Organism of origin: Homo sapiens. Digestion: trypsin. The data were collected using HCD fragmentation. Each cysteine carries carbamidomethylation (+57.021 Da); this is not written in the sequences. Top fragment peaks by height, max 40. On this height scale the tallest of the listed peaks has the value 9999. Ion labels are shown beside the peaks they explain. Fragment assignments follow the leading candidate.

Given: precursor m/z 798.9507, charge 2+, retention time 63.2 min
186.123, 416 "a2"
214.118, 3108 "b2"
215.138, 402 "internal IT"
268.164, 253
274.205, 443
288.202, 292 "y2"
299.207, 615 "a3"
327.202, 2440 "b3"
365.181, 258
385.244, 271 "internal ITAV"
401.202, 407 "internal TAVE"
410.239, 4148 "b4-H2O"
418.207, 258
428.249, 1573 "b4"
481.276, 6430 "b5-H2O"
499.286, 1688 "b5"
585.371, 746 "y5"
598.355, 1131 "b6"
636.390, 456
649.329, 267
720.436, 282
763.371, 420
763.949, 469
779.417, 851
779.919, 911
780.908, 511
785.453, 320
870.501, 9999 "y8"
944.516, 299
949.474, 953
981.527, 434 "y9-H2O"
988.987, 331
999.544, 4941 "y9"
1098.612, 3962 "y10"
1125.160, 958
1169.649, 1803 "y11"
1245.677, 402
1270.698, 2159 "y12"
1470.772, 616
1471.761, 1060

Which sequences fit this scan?
[Carbamyl]-GIITAVEPSTPTVLR (prob. 99%)

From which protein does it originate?
Nuclear receptor corepressor 2 (NCOR2, Q9Y618), residues 1882 to 1896.

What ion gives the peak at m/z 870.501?
m/z 870.501: y8, the last 8 residues (PSTPTVLR), charge 1+.